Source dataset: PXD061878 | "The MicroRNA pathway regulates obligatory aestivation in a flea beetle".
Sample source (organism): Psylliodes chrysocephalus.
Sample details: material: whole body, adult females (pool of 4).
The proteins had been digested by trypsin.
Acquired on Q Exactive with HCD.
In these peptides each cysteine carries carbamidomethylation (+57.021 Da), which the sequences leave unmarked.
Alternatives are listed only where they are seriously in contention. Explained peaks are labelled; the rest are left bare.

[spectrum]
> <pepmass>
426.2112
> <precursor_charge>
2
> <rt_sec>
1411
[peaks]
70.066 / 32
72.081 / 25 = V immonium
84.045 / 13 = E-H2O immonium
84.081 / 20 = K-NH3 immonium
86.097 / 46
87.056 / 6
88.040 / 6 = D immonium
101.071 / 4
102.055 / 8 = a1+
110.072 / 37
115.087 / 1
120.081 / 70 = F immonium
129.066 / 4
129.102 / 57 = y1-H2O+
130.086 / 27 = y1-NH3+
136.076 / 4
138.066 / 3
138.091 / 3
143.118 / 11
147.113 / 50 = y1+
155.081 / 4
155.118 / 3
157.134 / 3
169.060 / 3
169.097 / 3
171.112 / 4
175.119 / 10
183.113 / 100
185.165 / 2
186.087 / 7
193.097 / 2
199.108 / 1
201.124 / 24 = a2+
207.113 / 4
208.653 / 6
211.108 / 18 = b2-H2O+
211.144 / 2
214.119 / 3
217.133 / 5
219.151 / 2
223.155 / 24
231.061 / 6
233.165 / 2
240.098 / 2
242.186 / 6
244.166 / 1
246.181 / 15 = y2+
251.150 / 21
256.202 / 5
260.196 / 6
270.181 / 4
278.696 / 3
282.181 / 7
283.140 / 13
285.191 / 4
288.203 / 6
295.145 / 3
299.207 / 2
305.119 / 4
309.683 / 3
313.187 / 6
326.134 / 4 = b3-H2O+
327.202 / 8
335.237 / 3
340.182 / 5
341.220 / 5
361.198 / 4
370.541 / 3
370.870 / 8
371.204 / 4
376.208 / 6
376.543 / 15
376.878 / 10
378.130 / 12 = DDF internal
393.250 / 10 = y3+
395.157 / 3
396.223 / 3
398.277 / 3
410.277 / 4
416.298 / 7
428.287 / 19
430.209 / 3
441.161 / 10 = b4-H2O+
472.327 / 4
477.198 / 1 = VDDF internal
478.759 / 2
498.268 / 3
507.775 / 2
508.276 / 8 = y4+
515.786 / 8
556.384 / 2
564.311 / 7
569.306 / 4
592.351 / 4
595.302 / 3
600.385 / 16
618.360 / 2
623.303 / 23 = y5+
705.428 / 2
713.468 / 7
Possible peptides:
1) EVDDFVK	near certain, 99%
PTMs: none
Intensity explained: 39%
Bond coverage: 5 of 6
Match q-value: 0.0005
Species: Psylliodes chrysocephalus